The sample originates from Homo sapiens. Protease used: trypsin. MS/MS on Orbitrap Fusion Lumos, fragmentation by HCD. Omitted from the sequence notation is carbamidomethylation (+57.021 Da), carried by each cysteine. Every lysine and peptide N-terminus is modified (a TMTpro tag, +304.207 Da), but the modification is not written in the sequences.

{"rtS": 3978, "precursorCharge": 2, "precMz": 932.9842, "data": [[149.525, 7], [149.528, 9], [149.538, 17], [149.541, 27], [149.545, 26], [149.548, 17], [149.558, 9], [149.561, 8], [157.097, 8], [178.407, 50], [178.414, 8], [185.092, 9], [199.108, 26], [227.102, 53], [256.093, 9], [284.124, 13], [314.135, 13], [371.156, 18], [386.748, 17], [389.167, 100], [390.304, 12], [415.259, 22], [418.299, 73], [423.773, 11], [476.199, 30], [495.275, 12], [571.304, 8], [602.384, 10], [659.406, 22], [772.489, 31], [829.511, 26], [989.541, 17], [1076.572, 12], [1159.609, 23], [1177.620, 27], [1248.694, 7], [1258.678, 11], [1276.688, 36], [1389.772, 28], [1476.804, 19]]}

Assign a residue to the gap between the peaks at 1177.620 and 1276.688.
Gap 99.068: valine (V), residue mass 99.068.

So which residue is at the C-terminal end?
S, serine.

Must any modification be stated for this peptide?
Modifications to report: none.

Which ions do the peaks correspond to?
y4: 389.167
y5 +S: 476.199
b1 +L: 418.299
b3 +PS: 602.384
b4 +G: 659.406
b5 +L: 772.489
b6 +G: 829.511
b7 +C: 989.541
b8 +S: 1076.572
b9 +T: 1177.620
b10 +V: 1276.688
b11 +L: 1389.772
b12 +S: 1476.804
y4-H2O: 371.156
b9-H2O: 1159.609
b10-H2O: 1258.678
a1: 390.304
a10: 1248.694
int. PS-CO: 157.097
int. PS: 185.092
int. PE-CO: 199.108
int. PE: 227.102
int. PEG: 284.124
int. SPE: 314.135

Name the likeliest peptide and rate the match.
* LPSGLGCSTVLSPEGS	firm, 99%

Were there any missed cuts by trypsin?
No.

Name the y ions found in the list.
y4 and y5.